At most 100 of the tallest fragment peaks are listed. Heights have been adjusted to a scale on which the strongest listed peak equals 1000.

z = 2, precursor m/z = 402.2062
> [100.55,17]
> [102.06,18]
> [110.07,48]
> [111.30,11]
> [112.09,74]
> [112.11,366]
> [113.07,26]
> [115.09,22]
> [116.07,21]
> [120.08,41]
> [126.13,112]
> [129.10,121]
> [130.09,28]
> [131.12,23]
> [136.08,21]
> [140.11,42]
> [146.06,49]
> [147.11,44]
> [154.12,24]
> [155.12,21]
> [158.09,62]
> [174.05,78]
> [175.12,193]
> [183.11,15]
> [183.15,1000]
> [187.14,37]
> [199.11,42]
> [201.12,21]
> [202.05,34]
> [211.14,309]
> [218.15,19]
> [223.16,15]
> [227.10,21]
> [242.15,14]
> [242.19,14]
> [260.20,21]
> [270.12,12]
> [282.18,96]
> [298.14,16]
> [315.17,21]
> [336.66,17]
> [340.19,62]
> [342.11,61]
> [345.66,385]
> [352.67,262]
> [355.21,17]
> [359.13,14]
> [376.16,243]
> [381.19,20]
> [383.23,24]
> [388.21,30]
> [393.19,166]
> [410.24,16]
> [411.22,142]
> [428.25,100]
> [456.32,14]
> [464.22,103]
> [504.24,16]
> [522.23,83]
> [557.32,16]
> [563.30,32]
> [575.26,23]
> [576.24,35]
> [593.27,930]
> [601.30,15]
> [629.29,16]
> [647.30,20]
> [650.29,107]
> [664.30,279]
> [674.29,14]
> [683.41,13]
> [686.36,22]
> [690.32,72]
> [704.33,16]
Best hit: IPAEM(+15.99)AR (prob. 0.85); alternatively something else (prob. 0.15)
PTMs: oxidation on M5
Theoretical neutral mass: 802.4007 Da
Precursor error: -3.6 ppm
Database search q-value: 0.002
Observed mass: 802.398 Da
Fragment ions: {"imm(E)": 102.06, "imm(R-NH3)": 112.09, "y1-NH3": 158.09, "y1": 175.12, "a2": 183.15, "b2": 211.14, "b3": 282.18, "internal PAE": 298.14, "y6-H2O++": 336.66, "y6++": 345.66, "y3-NH3": 376.16, "a4": 383.23, "y3": 393.19, "b4": 411.22, "y4": 522.23, "y5-H2O": 575.26, "y5-NH3": 576.24, "y5": 593.27, "a6": 601.30, "b6": 629.29, "y6": 690.32}

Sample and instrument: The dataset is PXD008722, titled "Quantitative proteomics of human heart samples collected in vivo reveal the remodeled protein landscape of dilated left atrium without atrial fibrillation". The sample originates from Homo sapiens. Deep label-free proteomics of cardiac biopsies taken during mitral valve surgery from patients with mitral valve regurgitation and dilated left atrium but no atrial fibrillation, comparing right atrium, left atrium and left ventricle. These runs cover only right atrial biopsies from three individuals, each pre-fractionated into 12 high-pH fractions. Recorded for this sample: material: right atrium biopsy; clinical group: mitral valve regurgitation; fraction: 8. The sample was digested using trypsin. Measured on Q Exactive (HCD).